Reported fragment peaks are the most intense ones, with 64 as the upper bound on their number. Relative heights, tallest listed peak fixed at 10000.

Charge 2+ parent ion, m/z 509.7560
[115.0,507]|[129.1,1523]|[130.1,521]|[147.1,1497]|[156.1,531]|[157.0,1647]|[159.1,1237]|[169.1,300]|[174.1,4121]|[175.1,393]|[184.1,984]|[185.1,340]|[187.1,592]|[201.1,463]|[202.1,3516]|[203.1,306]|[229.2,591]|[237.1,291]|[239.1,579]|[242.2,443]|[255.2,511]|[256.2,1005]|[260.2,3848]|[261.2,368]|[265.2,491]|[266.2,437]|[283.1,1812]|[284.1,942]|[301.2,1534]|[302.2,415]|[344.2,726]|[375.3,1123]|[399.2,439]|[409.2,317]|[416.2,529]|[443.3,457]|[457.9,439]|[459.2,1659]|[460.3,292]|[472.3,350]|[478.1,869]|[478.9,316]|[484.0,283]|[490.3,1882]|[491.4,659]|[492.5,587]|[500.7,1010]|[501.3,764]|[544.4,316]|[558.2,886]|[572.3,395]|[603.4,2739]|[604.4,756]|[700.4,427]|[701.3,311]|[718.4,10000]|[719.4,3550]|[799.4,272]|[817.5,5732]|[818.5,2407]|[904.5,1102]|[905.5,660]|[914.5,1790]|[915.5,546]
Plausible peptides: {"NSVDIDDIK": 0.99}
Molecular formula: C42H71N11O18; Precursor mass error: -0.4 ppm; Matched intensity: 70%; Bond coverage: 8 of 8; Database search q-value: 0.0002; Protein: Phenylacetate-coenzyme A ligase (Ccel_1392, B8I1E8); Organism: Ruminiclostridium cellulolyticum; Neutral mass: 1017.497 Da; Stretches of unproven order: none
Ion assignments:
m/z 147.1: y1
m/z 260.2: y2
m/z 375.3: y3
m/z 490.3: y4
m/z 603.4: y5
m/z 718.4: y6
m/z 817.5: y7
m/z 409.2: y7²⁺
m/z 904.5: y8
m/z 202.1: b2
m/z 301.2: b3
m/z 416.2: b4
m/z 129.1: y1-H2O
m/z 242.2: y2-H2O
m/z 472.3: y4-H2O
m/z 700.4: y6-H2O
m/z 799.4: y7-H2O
m/z 184.1: b2-H2O
m/z 283.1: b3-H2O
m/z 399.2: b4-NH3
m/z 174.1: a2
m/z 500.7: parent-H2O²⁺
m/z 491.4: y4 isotope
m/z 604.4: y5 isotope
m/z 719.4: y6 isotope
m/z 818.5: y7 isotope
m/z 905.5: y8 isotope

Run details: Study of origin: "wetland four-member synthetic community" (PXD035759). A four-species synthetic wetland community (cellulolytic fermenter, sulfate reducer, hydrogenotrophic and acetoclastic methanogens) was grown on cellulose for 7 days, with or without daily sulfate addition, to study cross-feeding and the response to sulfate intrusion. Proteolysis: trypsin. Measured on LTQ Orbitrap Elite (HCD). Fragment masses are of low resolution, good to about 0.5 m/z.